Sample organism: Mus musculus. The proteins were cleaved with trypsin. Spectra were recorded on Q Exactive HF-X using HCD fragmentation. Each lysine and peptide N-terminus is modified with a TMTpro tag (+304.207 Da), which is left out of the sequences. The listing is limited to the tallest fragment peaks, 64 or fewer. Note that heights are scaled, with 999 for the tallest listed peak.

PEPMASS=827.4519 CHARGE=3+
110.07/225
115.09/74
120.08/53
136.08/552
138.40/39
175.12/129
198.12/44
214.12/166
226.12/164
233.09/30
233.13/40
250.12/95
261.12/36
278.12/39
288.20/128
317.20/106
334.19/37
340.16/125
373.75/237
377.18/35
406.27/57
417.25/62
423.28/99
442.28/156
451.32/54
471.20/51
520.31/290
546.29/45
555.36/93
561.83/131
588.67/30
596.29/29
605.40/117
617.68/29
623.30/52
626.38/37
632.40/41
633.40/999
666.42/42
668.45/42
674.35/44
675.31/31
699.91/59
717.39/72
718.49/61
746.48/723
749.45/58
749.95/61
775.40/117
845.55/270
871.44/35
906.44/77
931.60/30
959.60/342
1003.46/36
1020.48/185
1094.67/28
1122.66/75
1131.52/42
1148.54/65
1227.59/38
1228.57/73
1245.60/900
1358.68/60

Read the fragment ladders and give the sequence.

The precursor, m/z 827.4519 with charge state 3+, has neutral mass 2479.334 Da.

Take water plus a proton (19.018) as the start and read the y series from the C-terminus:
y1 175.12: +156.10 = R
y2 288.20: +113.08 = L/I
y3 417.25: +129.05 = E
y4 546.29: +129.04 = E
y5 674.35: +128.06 = Q
y6 775.40: +101.05 = T
y7 906.44: +131.04 = M
y8 1020.48: +114.04 = N
y9 1148.54: +128.06 = Q
y10 1245.60: +97.06 = P
y11 1358.68: +113.08 = L/I
Final y -> MH+: 1121.66 = a gap, not read here

The b series is read from the N-terminus and starts from a proton (1.007):
b 633.40: +632.39 = a gap, not read here
b 746.48: +113.08 = L/I
b 845.55: +99.07 = V
b 959.60: +114.05 = N
b 1122.66: +163.06 = Y

What the steps support is <632.39>LVNYLPQNMTQEELR; they leave the rest open. Each L may be isoleucine.

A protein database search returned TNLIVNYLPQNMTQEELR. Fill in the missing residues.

- [TMTpro]-TNL: calculated 632.382, observed 632.39
Calculated mass 2479.307 Da; observed 2479.334 Da.

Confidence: firm, 99%
Marked peaks: 136.08 = Y immonium | 175.12 = y1 | 198.12 = int. PQ-28 | 214.12 = int. VN | 226.12 = int. PQ | 250.12 = int. NY-28 | 278.12 = int. NY | 288.20 = y2 | 340.16 = int. PQN | 377.18 = int. VNY | 417.25 = y3 | 471.20 = int. PQNM | 546.29 = y4 | 605.40 = a3 | 623.30 = y10^2 | 633.40 = b3 | 674.35 = y5 | 746.48 = b4 | 775.40 = y6 | 845.55 = b5 | 906.44 = y7 | 931.60 = a6 | 959.60 = b6 | 1003.46 = y8-17 | 1020.48 = y8 | 1094.67 = a7 | 1122.66 = b7 | 1131.52 = y9-17 | 1148.54 = y9 | 1227.59 = y10-18 | 1228.57 = y10-17 | 1245.60 = y10 | 1358.68 = y11